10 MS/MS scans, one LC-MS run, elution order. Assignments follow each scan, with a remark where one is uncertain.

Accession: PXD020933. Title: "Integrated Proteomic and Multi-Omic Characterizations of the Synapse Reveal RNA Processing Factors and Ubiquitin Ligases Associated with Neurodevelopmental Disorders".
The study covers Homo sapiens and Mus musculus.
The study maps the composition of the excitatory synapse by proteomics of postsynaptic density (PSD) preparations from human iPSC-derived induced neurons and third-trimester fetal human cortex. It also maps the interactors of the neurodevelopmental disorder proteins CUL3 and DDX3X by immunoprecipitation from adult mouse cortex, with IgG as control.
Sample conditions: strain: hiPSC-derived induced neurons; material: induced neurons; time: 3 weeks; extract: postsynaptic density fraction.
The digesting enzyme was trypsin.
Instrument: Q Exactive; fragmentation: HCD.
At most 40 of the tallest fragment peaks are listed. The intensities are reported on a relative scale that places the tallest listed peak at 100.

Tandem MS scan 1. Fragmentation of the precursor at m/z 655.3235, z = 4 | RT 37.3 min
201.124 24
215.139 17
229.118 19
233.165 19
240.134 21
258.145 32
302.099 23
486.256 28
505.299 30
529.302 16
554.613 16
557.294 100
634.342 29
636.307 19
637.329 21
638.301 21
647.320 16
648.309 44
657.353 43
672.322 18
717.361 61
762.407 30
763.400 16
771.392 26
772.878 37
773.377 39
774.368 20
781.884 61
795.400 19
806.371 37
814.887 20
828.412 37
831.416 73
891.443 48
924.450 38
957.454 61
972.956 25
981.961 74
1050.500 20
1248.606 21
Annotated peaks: no ion series assigned
Candidates, best first: no reliable match

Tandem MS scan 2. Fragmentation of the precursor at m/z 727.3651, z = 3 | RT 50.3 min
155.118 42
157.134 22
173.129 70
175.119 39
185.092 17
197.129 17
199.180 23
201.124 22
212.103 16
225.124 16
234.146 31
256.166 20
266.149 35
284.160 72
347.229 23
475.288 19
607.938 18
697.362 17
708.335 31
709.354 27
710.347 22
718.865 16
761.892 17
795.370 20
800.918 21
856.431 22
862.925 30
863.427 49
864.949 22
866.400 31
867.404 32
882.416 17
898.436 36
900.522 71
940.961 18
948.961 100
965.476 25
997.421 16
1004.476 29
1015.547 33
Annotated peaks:
ion	m/z
internal LS-CO	173.129
internal LS	201.124
y2	234.146
a2	256.166
b2-H2O	266.149
b2	284.160
y3	347.229
y4	475.288
y12++	697.362
y13++	761.892
y15++	862.925
y15++ 13C	863.427
y16++	898.436
y8	900.522
y17++	948.961
b17-NH3++	965.476
y18-NH3++	1004.476
y9	1015.547
Candidates, best first:
  [+42.0106]-LQTASDESYKDPTNIQLSK	likely, 70%

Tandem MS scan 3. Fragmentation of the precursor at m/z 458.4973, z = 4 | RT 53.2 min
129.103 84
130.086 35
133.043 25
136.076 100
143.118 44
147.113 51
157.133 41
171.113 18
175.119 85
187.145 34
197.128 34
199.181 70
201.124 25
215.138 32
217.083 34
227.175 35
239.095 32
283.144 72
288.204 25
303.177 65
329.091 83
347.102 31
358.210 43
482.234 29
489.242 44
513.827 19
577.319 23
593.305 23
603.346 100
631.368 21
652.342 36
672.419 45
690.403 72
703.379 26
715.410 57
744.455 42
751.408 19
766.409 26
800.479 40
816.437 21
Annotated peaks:
ion	m/z
y1-H2O	129.103
y1-NH3	130.086
imm(C(cam))	133.043
y1	147.113
b3-H2O	329.091
b3	347.102
y8++	513.827
y5	672.419
y6	800.479
Candidates, best first:
  EGC[+57.0215]LQSELIQFHLKK as its M+1 isotope	probable, 90%

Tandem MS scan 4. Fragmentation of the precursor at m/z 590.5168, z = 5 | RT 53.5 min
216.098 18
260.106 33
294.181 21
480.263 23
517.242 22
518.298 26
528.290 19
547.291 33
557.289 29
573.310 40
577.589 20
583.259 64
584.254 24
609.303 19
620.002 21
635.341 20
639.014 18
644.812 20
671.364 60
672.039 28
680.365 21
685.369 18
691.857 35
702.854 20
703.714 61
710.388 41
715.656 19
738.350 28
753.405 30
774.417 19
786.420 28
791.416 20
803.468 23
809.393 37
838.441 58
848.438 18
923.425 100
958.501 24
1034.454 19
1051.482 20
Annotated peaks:
ion	m/z
y18+++	620.002
y12++	635.341
y19+++	639.014
y20+++	671.364
y21+++	703.714
b6	710.388
y14++	753.405
b7	838.441
Candidates, best first:
  VRLPEDQPPGPAALHVVARDPDLGEAAR as its M+2 isotope	likely, 65%

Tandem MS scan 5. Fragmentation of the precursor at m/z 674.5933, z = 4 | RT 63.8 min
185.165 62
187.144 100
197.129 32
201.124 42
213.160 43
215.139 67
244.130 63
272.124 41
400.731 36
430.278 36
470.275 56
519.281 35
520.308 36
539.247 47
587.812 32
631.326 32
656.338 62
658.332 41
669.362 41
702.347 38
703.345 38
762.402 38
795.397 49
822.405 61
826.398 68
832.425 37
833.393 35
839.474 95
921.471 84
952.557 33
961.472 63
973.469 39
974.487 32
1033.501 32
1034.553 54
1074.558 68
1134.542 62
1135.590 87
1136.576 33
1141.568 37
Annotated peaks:
ion	m/z
b7++	400.731
b4	519.281
y5	539.247
b11-H2O++	587.812
b12-H2O++	631.326
y8-CH4SO	762.402
b16-H2O++	795.397
y8	826.398
y9	973.469
Candidates, best first:
  RHPQPLAASFSSPGSSLFSSLSSAM[+15.9949]K as its M+2 isotope	possible, 60%

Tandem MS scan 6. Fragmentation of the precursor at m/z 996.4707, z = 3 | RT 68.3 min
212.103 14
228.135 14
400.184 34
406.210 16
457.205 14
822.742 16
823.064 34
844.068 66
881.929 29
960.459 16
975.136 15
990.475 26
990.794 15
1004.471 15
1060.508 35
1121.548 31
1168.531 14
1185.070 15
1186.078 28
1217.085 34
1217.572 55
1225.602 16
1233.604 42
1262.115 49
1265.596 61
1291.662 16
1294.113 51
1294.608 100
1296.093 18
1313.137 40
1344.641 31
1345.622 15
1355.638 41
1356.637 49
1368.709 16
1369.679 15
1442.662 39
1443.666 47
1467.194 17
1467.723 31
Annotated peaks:
ion	m/z
b4	400.184
b5	457.205
y16++	960.459
prec-NH3+++	990.475
y18++	1060.508
y20++	1168.531
y21-CH4SO++	1185.070
y21++	1217.085
y22-CH4SO++	1233.604
y23-CH4SO++	1262.115
y22++	1265.596
y23++	1294.113
y23++ 13C	1294.608
y24++	1344.641
Candidates, best first:
  SPNTGPPTDISGTPEGYYM[+15.9949]FIETSRPR as its M+1 isotope	probable, 90%

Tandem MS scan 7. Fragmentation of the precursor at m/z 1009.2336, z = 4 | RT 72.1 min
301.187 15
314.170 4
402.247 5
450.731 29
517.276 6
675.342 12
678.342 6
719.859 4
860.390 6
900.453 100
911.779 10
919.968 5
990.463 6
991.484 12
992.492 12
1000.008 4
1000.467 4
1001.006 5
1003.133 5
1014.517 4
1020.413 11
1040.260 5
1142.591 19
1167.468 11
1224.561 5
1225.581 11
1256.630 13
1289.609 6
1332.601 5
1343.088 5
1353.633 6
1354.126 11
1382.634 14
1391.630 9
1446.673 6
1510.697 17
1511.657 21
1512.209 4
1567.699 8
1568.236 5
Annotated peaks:
ion	m/z
y3	402.247
y8++	450.731
y4	517.276
y6	675.342
y13-H2O++	719.859
y8	900.453
y10	1142.591
b21++	1224.561
b23++	1353.633
b23++ 13C	1354.126
b26++	1510.697
Candidates, best first:
  NLEEEENLGKGEYQESLRSLEEEGQELPQSADVQR as its M+1 isotope	possible, 45%
  N[+0.9840]LEEEENLGKGEYQESLRSLEEEGQELPQSADVQR	unlikely, 5%
  NLEEEEN[+0.9840]LGKGEYQESLRSLEEEGQELPQSADVQR	unlikely, 5%
The extra dalton could be deamidation or an isotope peak.

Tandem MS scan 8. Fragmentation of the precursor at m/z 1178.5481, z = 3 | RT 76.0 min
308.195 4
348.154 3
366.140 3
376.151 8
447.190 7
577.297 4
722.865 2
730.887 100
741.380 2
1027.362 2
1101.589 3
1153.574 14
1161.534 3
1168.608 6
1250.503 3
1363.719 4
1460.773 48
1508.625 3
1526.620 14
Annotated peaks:
ion	m/z
internal PPL	308.195
internal AFE	348.154
internal PDY	376.151
internal PDYA	447.190
y10++	577.297
y13++	730.887
y6	741.380
y10	1153.574
b13	1250.503
y12	1363.719
y13	1460.773
b15-H2O	1508.625
b15	1526.620
Candidates, best first:
  SGQGGISTESDC[+57.0215]AFEPDYAVPPLPVSEGMQHIR as its M+2 isotope	possible, 60%

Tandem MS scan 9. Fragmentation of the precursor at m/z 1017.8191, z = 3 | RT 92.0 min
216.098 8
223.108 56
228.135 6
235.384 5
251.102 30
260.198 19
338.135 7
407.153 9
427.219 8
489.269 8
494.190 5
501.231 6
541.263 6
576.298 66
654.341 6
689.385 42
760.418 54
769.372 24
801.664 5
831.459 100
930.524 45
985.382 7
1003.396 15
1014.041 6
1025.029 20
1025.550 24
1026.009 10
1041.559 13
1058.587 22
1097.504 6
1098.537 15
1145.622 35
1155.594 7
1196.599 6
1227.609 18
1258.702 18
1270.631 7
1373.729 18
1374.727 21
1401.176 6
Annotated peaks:
ion	m/z
internal SQ	216.098
a2	223.108
internal NL	228.135
b2	251.102
y2	260.198
b3	338.135
b4-H2O	407.153
y4	489.269
b5-H2O	494.190
y5	576.298
y6	689.385
y7	760.418
y8	831.459
y9	930.524
b10-H2O	985.382
b10	1003.396
y19++	1025.029
y10-NH3	1041.559
y10	1058.587
y20++	1098.537
y11	1145.622
y12	1258.702
y24++	1270.631
y13	1373.729
y13 13C	1374.727
y27++	1401.176
Candidates, best first:
  SYSSSSGSLM[+15.9949]PSLENLDLSQVAAISNDLK and a sodium ion in place of a proton (+21.982 Da), position not fixed by the fragments	probable, 90%

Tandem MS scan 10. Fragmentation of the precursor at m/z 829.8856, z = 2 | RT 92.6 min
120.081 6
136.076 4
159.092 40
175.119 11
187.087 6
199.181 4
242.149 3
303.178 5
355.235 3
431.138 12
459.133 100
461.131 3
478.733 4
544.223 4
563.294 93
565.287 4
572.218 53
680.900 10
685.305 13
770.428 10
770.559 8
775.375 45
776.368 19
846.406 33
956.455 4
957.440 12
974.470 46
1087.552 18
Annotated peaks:
ion	m/z
imm(Y)	136.076
imm(W)	159.092
y1	175.119
internal IQ	242.149
y2	303.178
internal LIQ	355.235
a3	431.138
b3	459.133
y8-H2O++	478.733
a4	544.223
y4	563.294
b4	572.218
b5	685.305
y6	775.375
y7	846.406
y8-H2O	956.455
y8-NH3	957.440
y8	974.470
y9	1087.552
Candidates, best first:
  C[+39.9949]EWLIQAPDPYQR	likely, 70%